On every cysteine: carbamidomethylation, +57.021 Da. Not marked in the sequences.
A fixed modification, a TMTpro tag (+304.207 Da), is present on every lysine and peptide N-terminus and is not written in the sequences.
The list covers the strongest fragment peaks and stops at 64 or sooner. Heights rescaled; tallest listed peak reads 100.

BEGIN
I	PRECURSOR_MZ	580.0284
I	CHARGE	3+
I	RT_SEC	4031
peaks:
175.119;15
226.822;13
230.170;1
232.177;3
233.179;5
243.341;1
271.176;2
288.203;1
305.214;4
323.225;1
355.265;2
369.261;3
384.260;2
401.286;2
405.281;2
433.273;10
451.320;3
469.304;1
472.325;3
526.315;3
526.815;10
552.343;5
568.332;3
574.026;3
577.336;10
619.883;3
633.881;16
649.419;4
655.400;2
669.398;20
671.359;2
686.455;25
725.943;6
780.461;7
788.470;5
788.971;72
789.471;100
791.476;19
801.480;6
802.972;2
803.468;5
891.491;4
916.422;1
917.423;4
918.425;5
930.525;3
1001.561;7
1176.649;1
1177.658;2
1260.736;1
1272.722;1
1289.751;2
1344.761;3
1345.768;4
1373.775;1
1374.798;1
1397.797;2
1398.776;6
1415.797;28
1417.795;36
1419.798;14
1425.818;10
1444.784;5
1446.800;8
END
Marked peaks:
- 175.119: y1
- 271.176: y2-NH3
- 288.203: y2
- 305.214: tag ion
- 369.261: b1 2+
- 384.260: y3-NH3
- 401.286: y3
- 469.304: b3 2+
- 472.325: y4
- 526.815: b4 2+
- 568.332: b5-H2O 2+
- 574.026: precursor-H2O 3+
- 577.336: b5 2+
- 633.881: b6 2+
- 669.398: b7 2+
- 686.455: y6
- 725.943: b8 2+
- 801.480: y7
- 930.525: y8
- 1001.561: y9
Candidates, best first:
1. KAEDTLALLR (99%)
Mods: only the fixed ones | Theoretical neutral mass: 1737.0646 Da | Share of listed intensity explained: 26% | Backbone bonds with an ion: 9 of 9 | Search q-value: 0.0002 | Stretches of unproven order: none

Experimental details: Digestion was done with trypsin. The spectra were recorded on Orbitrap Fusion Lumos.